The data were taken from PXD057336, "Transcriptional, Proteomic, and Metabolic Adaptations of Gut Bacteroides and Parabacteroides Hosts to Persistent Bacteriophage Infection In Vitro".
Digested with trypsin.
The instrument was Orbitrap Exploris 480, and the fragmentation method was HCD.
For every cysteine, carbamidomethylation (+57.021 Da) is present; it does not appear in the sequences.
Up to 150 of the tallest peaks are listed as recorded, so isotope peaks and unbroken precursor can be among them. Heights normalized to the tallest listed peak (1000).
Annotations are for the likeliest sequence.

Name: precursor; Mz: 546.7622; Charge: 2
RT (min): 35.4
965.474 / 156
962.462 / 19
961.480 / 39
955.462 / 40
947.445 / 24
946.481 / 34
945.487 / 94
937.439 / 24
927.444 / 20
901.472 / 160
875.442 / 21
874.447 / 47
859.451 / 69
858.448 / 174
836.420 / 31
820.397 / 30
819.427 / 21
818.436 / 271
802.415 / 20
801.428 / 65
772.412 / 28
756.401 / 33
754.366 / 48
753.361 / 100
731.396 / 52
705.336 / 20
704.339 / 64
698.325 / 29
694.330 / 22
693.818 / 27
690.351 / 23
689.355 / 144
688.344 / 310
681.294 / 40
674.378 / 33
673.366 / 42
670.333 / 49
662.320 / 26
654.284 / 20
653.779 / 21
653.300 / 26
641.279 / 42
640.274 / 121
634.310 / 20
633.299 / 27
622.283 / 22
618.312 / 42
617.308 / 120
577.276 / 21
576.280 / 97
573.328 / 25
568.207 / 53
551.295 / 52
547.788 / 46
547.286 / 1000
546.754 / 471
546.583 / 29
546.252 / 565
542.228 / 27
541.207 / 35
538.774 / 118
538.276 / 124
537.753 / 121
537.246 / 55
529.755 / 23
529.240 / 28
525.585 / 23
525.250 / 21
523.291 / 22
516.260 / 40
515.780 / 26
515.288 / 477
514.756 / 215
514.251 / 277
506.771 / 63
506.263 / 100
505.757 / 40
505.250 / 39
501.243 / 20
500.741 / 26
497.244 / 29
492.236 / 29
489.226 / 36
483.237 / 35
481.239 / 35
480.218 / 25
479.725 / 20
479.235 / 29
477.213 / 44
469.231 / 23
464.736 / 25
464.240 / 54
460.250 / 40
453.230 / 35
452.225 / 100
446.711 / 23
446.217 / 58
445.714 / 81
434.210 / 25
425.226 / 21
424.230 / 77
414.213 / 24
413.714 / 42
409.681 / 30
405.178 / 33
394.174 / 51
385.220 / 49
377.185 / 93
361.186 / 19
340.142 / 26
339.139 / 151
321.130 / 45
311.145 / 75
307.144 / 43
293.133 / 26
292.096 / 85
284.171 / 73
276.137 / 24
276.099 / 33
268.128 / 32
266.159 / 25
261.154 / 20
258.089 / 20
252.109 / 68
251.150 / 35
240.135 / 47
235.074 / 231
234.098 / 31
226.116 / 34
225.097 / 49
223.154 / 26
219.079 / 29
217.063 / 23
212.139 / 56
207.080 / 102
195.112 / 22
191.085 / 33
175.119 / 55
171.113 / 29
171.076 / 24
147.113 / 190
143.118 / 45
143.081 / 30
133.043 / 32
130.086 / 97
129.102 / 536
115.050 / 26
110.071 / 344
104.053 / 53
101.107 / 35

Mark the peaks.
- 147.11: y1 +K
- 284.17: y2 +H
- 385.22: y3 +T
- 516.26: y4 +M
- 617.31: y5 +T
- 688.34: y6 +A
- 801.43: y7 +I
- 858.45: y8 +G
- 945.49: y9 +S
- 235.07: b2 +M(ox)S
- 292.10: b3 +G
- 405.18: b4 +I
- 129.10: y1-18
- 130.09: y1-17
- 266.16: y2-18
- 670.33: y6-18
- 464.24: y9-18(2+)
- 464.74: y9-17(2+)
- 171.08: b2-64
- 217.06: b2-18
- 207.08: a2
- 377.19: a4
- 537.75: parent-18(2+)
- 101.11: Imm-K
- 104.05: Imm-M
- 110.07: Imm-H
- 618.31: y5 13C
- 859.45: y8 13C

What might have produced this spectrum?
M(ox)SGIATMTHK 99%
Another precursor seems to contribute: KM(ox)SGTIGVER [z=2] - y1 175.12, b2 276.14, y4 460.25, y6 674.38, y8 818.44, y9 965.47